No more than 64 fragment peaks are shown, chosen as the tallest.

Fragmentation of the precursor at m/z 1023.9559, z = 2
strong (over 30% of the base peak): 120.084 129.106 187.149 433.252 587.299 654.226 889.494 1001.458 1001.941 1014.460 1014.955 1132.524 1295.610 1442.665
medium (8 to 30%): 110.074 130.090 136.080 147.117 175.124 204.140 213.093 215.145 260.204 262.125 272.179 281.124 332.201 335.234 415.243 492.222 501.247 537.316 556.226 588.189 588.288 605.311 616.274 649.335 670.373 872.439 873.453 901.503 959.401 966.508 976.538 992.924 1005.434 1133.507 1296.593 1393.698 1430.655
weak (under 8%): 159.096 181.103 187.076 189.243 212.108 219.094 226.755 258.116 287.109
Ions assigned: [(1001.458, "y9"), (492.222, "y9-H2O^2+"), (1014.955, "precursor-H2O^2+")]
Peptide matches:
1. ETFNLFYMESDESHGIK: 60%
Neutral mass: 2045.897 Da

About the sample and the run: Organism: Homo sapiens. Digestion enzyme: trypsin. Acquired with HCD fragmentation.